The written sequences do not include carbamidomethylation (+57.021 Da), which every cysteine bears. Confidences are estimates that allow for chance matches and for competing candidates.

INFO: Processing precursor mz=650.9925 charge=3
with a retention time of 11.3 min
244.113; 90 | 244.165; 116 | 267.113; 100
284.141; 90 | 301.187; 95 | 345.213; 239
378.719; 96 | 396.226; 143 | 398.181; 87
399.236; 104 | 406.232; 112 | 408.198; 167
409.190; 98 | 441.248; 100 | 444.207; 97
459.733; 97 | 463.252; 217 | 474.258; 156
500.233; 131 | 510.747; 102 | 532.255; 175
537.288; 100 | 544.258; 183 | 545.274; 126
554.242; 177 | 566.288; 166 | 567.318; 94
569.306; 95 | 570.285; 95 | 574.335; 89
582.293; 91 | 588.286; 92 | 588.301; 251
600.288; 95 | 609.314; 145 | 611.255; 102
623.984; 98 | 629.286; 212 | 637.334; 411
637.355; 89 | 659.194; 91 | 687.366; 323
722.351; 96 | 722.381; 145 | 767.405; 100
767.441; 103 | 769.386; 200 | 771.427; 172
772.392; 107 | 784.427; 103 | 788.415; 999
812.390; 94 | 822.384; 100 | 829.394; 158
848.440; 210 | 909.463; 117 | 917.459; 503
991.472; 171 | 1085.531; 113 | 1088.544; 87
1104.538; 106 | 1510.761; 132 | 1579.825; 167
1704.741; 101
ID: M(ox)FLKTPNWETVNETPK, probability 0.99
Formula: C88H135N21O27S
Calculated mass: 1949.9557 Da
Precursor mass error: -0.0 ppm
Bonds covered: 10 of 15
Protein: Protein SRL3 (SRL3, P36167)
Position in protein: 1-16
Ion assignments:
244.165,y2
267.113,a2
345.213,y3
398.181,PNW internal
408.198,b3
441.248,KTPN internal
444.207,ETVN internal
474.258,y4
570.285,y5-H2O
588.301,y5
600.288,y10-H2O^2+
637.334,b5
687.366,y6
772.392,y13^2+
788.415,y7
848.440,b7
917.459,y8
1085.531,y9-H2O

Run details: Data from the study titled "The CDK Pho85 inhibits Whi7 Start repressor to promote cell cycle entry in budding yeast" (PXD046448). Taxon: Saccharomyces cerevisiae. Sample details: genotype: wild type; method: TiO2 phospho enrichment, timsTOF Flex ddaPASEF. Cleavage enzyme: trypsin.